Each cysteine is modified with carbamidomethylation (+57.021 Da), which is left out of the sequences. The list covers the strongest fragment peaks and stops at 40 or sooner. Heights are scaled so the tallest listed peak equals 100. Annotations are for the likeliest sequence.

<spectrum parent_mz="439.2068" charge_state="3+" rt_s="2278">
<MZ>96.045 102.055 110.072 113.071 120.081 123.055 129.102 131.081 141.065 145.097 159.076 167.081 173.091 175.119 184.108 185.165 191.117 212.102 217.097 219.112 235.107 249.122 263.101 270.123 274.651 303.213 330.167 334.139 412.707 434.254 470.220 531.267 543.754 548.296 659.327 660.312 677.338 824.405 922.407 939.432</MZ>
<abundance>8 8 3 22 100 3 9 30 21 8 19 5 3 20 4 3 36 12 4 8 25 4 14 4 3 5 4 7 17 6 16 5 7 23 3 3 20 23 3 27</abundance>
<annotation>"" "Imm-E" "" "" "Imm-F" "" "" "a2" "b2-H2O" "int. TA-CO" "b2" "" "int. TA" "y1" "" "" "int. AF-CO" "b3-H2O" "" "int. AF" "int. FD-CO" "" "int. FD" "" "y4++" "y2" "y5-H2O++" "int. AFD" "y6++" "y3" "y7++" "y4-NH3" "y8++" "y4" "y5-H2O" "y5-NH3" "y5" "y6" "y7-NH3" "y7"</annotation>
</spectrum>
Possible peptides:
1) GTAFDFENMKR: confident, 99%
Theoretical neutral mass: 1314.6027 Da | Mass error: -3.1 ppm | Explained intensity: 87% | Bond coverage: 9 of 10 | Source protein: Rab GDP dissociation inhibitor alpha (GDI1, P31150) | Location: 426-436 | Species: Homo sapiens | Order not shown by the fragments: G1-T2

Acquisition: Sample source (organism): Homo sapiens. The sample: clinical group: rheumatoid arthritis; material: CD4+ T cells; method: LC-MS/MS Q Exactive. Fragmentation used: HCD.